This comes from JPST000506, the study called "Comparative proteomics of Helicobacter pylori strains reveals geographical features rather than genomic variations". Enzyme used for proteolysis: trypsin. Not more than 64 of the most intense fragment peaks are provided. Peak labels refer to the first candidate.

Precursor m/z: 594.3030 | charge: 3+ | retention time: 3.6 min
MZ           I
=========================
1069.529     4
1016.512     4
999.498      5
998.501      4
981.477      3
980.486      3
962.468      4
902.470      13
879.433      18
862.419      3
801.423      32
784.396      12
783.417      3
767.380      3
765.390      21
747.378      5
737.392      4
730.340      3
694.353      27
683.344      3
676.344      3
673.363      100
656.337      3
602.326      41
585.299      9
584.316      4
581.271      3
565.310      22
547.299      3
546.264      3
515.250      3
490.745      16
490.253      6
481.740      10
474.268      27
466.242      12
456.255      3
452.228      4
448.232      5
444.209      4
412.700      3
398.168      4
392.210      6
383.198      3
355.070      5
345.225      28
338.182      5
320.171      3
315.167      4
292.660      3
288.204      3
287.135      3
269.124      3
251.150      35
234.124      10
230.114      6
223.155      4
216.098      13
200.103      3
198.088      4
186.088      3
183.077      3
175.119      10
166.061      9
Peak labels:
175.12: y1 +R
288.20: y2 +L
345.23: y3 +G
474.27: y4 +E
602.33: y5 +Q
673.36: y6 +A
801.42: y7 +Q
902.47: y8 +T
1016.51: y9 +N
251.15: b2 +IH
338.18: b3 +S
466.24: b4 +Q
565.31: b5 +V
694.35: b6 +E
765.39: b7 +A
383.20: b7 2+
879.43: b8 +N
980.49: b9 +T
490.75: b9 2+
456.26: y4-H2O
584.32: y5-H2O
585.30: y5-NH3
292.66: y5-H2O 2+
656.34: y6-NH3
783.42: y7-H2O
784.40: y7-NH3
392.21: y7-H2O 2+
998.50: y9-H2O
1069.53: y10-H2O
320.17: b3-H2O
448.23: b4-H2O
547.30: b5-H2O
676.34: b6-H2O
747.38: b7-H2O
962.47: b9-H2O
481.74: b9-H2O 2+
546.26: b10-NH3 2+
223.16: a2
737.39: a7
186.09: int(AN)
198.09: int(SQ-H2O)
200.10: int(QA)
216.10: int(SQ)
230.11: int(TQ)
269.12: int(ANT-H2O)
287.14: int(ANT)
315.17: int(SQV)
444.21: int(SQVE)
452.23: int(HSQV)
999.50: y9-H2O 13C
Putative IDs:
- IHSQVEANTQAQEGLR (0.99)
Monoisotopic mass: 1779.8864 Da
Mass error: +0.4 ppm
Intensity explained: 90%
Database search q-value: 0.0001
Neutral mass: 1779.887 Da
Stretches of unproven order: I1-H2